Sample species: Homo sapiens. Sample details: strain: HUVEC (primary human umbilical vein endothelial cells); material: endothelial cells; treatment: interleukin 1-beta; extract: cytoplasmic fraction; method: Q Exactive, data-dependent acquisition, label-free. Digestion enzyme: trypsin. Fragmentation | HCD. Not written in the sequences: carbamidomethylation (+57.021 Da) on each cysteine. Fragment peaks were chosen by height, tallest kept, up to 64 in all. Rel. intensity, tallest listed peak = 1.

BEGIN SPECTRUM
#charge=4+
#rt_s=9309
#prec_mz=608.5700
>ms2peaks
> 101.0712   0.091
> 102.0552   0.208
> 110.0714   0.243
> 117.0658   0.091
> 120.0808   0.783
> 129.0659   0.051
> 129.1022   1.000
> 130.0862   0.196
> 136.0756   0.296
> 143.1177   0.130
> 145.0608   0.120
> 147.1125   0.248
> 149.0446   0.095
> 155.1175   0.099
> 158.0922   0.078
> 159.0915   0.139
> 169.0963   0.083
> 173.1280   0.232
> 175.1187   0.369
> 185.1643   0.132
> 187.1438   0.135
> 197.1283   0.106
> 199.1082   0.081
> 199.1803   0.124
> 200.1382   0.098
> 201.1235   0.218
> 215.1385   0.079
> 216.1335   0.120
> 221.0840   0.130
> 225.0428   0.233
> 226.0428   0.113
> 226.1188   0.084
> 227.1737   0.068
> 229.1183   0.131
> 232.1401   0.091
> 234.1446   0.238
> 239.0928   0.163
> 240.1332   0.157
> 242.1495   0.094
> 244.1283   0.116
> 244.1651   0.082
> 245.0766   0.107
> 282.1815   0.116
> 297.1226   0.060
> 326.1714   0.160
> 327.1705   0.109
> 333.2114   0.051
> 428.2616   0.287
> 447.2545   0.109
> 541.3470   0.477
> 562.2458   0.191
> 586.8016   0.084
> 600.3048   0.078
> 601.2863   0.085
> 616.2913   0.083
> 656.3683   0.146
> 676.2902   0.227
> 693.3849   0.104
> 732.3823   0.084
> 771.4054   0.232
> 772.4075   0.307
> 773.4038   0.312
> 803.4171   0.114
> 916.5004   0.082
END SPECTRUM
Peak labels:
147.1125  y1
234.1446  y2
333.2114  y3
447.2545  y4
693.3849  y6
145.0608  b2
244.1283  b3
616.2913  b6
129.1022  y1-H2O
130.0862  y1-NH3
226.1188  b3-H2O
117.0658  a2
216.1335  a3
101.0712  immonium Q
102.0552  immonium E
110.0714  immonium H
120.0808  immonium F
First choice: SGVEKDLDEVLQTHSVFVNVSK as its M+1 isotope [highly likely, 90%]
Modified residues: none | Molecular formula: C106H172N28O37 | Calculated mass: 2429.2438 Da | Bonds covered: 8 of 21 | From protein: Ribosome maturation protein SBDS (SBDS, Q9Y3A5) | Location: 41-62 | Order taken from the database: S1-G2, E4-D6, L7-V16, F17-V18